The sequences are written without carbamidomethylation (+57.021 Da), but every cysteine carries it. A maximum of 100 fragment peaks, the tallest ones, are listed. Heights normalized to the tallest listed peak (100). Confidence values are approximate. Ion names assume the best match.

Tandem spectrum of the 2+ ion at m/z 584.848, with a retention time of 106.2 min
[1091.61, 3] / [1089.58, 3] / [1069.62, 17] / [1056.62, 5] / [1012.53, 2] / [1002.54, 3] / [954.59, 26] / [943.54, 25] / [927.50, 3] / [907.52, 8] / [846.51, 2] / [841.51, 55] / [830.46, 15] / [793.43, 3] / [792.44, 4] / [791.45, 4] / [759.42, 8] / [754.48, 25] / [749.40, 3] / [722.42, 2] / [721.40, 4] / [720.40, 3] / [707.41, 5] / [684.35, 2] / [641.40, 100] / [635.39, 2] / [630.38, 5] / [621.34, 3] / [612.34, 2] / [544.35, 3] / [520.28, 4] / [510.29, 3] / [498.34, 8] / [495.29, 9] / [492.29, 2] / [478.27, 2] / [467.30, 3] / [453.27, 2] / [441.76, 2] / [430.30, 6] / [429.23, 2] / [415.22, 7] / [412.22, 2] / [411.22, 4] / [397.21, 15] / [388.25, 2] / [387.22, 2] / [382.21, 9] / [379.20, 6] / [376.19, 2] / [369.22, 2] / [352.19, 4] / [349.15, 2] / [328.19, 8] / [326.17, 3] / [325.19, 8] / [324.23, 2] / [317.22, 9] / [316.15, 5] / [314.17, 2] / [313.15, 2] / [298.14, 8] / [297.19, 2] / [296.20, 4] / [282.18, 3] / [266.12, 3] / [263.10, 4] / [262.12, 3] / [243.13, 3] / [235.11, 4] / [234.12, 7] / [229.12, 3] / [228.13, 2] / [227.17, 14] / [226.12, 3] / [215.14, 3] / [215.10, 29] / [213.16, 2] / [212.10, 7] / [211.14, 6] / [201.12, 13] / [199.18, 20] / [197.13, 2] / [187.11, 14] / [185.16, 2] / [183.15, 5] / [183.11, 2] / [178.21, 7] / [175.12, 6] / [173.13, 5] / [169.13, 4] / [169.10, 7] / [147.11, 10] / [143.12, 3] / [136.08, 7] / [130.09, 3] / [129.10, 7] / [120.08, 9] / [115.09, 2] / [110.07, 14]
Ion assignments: 641.40: y6 | 841.51: y8 | 215.10: b2 | 954.59: y9 | 754.48: y7 | 1069.62: y10 | 397.21: b4-H2O | 187.11: a2 | 201.12: int(LS) | 147.11: y1 | 495.29: int(PNIGI) | 317.22: y3 | 382.21: int(PNIG) | 325.19: int(LPN) | 298.14: int(DLS-H2O) | 328.19: b3 | 415.22: b4 | 212.10: int(PN) | 129.10: y1-H2O | 430.30: y4 | 211.14: int(LP) | 183.15: int(LP-CO) | 316.15: int(DLS) | 173.13: int(LS-CO) | 544.35: y5 | 229.12: int(DL) | 130.09: y1-NH3 | 510.29: b5-H2O | 183.11: int(LS-H2O) | 429.23: int(DLSL) | 412.22: int(SLPN) | 228.13: int(NI)
Candidate: VDLSLPNIGIK
Confidence: secure
Elemental formula: C53H93N13O16 | Theoretical neutral mass: 1167.6863 Da | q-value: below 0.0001 | Protein match: Mevalonate kinase (MVK, Q03426) | Precursor neutral mass: 1167.681 Da | Order not shown by the fragments: G9-I10

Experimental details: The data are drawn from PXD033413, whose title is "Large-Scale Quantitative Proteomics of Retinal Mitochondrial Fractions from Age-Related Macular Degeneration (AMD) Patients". Sample from Homo sapiens. The protein sample was treated with trypsin for digestion. Acquisition instrument: Orbitrap Fusion Lumos.